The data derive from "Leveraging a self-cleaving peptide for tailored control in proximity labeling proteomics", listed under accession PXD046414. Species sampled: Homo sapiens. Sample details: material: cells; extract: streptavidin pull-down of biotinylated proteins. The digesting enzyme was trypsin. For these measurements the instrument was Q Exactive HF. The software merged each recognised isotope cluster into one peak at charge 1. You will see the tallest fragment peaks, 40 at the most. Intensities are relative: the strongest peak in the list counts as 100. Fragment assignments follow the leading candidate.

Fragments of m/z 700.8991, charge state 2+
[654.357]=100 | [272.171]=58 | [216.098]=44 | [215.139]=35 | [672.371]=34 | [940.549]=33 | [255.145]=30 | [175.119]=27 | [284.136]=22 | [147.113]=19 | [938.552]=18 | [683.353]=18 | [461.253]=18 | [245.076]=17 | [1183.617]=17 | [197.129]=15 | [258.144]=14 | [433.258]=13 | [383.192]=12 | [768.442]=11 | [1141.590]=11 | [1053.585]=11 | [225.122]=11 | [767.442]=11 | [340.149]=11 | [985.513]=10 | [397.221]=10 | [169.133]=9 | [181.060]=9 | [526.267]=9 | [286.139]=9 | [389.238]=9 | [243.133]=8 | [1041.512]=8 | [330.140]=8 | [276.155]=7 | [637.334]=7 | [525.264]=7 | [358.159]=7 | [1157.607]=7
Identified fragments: 147.113 y1; 940.549 y9; 461.253 b4; 985.513 b9; 1141.590 b11; 433.258 a4
Rank 1: (-17.03)-QVIHPGLQEVGLK
Certainty: 0.90
PTMs: cyclisation to pyroglutamate on the N-terminus
Elemental formula: C64H105N17O18
Calculated monoisotopic mass: 1399.7823 Da
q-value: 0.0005
Residues whose order the peaks leave open: Q1-H4, P5-E9, V10-G11